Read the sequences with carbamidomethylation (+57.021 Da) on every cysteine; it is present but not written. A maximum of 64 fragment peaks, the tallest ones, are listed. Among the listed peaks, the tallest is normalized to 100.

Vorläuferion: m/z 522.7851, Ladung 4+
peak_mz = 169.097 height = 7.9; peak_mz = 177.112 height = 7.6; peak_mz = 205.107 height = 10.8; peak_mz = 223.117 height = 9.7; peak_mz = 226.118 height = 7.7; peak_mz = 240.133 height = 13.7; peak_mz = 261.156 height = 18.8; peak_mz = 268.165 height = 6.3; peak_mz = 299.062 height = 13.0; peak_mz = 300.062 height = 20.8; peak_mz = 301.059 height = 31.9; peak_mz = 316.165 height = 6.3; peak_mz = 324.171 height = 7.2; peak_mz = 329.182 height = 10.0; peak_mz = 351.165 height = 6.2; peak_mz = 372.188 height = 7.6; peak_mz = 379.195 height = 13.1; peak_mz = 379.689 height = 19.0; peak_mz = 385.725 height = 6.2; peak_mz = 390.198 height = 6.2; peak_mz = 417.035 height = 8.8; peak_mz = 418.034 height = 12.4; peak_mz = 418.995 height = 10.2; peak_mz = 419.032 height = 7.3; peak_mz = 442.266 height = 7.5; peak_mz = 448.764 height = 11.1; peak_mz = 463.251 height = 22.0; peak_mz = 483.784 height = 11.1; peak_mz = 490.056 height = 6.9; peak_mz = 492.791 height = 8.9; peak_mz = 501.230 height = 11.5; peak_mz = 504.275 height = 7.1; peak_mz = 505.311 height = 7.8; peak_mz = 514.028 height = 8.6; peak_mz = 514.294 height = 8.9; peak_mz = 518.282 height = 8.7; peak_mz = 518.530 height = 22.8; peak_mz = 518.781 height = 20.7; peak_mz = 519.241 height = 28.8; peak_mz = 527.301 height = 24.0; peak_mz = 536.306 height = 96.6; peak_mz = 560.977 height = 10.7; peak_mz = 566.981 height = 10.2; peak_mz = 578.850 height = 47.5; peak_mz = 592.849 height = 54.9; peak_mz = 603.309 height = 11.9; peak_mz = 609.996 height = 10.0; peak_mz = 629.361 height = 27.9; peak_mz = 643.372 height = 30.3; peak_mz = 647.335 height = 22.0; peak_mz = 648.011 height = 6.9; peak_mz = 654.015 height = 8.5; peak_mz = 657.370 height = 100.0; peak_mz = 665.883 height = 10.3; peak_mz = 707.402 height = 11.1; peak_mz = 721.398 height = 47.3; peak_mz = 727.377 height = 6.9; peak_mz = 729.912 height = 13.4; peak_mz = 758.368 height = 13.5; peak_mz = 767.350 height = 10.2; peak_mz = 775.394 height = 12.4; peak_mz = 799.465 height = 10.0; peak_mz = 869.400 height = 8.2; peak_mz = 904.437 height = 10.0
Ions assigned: 261.156 y2, 390.198 y3, 519.241 y4, 647.335 y5, 324.171 y5^2, 775.394 y6, 904.437 y7, 603.309 y10^2, 329.182 b5^2, 385.725 b6^2, 442.266 b7^2, 492.791 b8^2, 536.306 b9^2, 592.849 b10^2, 721.398 b12^2, 566.981 b14^3, 609.996 b15^3, 648.011 b16^3, 372.188 y3-H2O, 501.230 y4-H2O, 758.368 y6-NH3, 379.195 y6-H2O^2, 379.689 y6-NH3^2, 483.784 b8-H2O^2, 527.301 b9-H2O^2, 518.282 parent-H2O^4, 518.530 parent-NH3^4, 518.781 parent-NH3^4 isotope
ID: RASWRIITSIEQKEENK
Confidence in the match: 99%
Formula: C90H150N28O29; Calculated mass: 2087.1124 Da; Precursor error: -0.5 ppm; Backbone bonds with an ion: 12 of 16; Order not fixed by the main ion series: R1-R5

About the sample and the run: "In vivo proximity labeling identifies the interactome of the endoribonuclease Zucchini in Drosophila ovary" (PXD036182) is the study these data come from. Sample organism: Drosophila melanogaster. Sample conditions: material: ovary; extract: streptavidin-enriched biotinylated peptides. Protein digestion was performed with trypsin. How were the spectra acquired? On Orbitrap Eclipse, using HCD.